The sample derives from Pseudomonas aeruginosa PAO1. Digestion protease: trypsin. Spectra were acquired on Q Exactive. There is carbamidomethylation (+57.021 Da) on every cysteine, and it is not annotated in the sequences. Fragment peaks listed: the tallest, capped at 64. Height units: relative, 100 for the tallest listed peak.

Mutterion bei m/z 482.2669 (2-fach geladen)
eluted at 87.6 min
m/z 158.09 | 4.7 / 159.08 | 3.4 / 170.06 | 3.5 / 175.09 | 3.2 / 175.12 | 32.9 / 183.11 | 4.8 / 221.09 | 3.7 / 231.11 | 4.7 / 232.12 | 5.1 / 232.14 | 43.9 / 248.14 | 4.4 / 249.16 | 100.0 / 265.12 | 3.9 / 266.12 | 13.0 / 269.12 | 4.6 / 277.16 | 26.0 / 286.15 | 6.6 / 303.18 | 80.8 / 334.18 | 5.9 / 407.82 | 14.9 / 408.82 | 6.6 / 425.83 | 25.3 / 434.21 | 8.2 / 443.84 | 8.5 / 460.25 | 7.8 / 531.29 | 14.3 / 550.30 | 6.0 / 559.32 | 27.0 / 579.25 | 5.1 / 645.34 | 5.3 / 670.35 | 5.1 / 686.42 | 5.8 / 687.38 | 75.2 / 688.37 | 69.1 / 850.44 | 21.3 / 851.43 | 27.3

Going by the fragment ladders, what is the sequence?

The precursor's neutral mass is 962.519 Da, given m/z 482.2669 and charge 2+.

The y series goes from the C-terminus, and its starting value is water plus a proton (19.018):
y1 175.12: +156.10 = R
y2 303.18: +128.06 = Q
y4 531.29: +228.11 = a gap consistent with D + L/I, or E + V, or M + P
y? 687.38: +156.09 = a gap consistent with R, or G + V
y? 850.44: +163.06 = Y
What is left from the last y ion to MH+: 113.09 = L/I

b ladder as read from the N-terminus, with a proton (1.007) as the base:
b2 277.16: +276.15 = a gap consistent with L/I + Y
b3 334.18: +57.02 = G

Joining the ladders at b 334.18 and y 531.29: 99.06 = V

These steps get as far as LYGV[gap 228.11]QR, leaving the gaps open. Any L could be I.

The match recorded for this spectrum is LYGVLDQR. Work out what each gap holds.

228.11 Da is LD, whose residues add up to 228.111.
Its calculated mass is 962.519 Da, and the precursor gives 962.519.

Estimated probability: 0.99
What each peak is:
  158.09 y1-NH3
  175.12 y1
  221.09 YG internal
  249.16 a2
  277.16 b2
  286.15 y2-NH3
  303.18 y2
  334.18 b3
  531.29 y4
  670.35 y6-NH3
  687.38 y6
  850.44 y7
Probable second peptide in the scan: LYEVLDGR (2+, m/z 482.76): y2 232.14, y4 460.25, y5 559.32, y6 688.37, y7 851.43